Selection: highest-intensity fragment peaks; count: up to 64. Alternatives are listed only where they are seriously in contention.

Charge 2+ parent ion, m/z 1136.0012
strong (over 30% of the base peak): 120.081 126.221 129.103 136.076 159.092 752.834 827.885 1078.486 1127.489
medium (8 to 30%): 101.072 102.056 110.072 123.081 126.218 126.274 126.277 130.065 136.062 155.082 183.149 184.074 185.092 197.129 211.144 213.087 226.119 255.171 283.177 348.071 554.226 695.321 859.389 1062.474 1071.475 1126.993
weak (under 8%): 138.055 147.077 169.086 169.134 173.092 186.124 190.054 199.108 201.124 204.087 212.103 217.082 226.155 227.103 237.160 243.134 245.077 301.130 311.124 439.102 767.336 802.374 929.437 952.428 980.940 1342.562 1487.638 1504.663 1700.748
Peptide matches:
* DWWERRPFSEDVNWGYE	high, 99%
Modified residues: none
Calculated mass: 2269.9817 Da
Mass error: +2.7 ppm
From protein: Secretogranin-1 (Chgb, P16014)
Explained peaks:
m/z 1078.486: y16²⁺
m/z 752.834: b11²⁺
m/z 120.081: imm F
m/z 1127.489: p-NH3²⁺
m/z 827.885: y13²⁺
m/z 136.076: imm Y
m/z 159.092: imm W
m/z 695.321: b10²⁺
m/z 1126.993: p-H2O²⁺
m/z 102.056: imm E
m/z 1062.474: b16²⁺
m/z 554.226: y4
m/z 859.389: b13²⁺
m/z 1504.663: b11
m/z 245.077: int. ED
m/z 980.940: b15²⁺
m/z 1487.638: b11-NH3
m/z 1700.748: b13-NH3
m/z 952.428: b14²⁺
m/z 311.124: y2
m/z 767.336: y6
m/z 301.130: int. NW
m/z 802.374: b12²⁺
m/z 217.082: int. SE
m/z 1342.562: y11
m/z 929.437: b6

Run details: The analysed material came from Mus musculus. Experimental condition: material: brain; strain: C57BL/KS; genotype: Lepr db/+; health: lean control; time: age 15 weeks. The peptides were measured without protease digestion. Ions fragmented via HCD.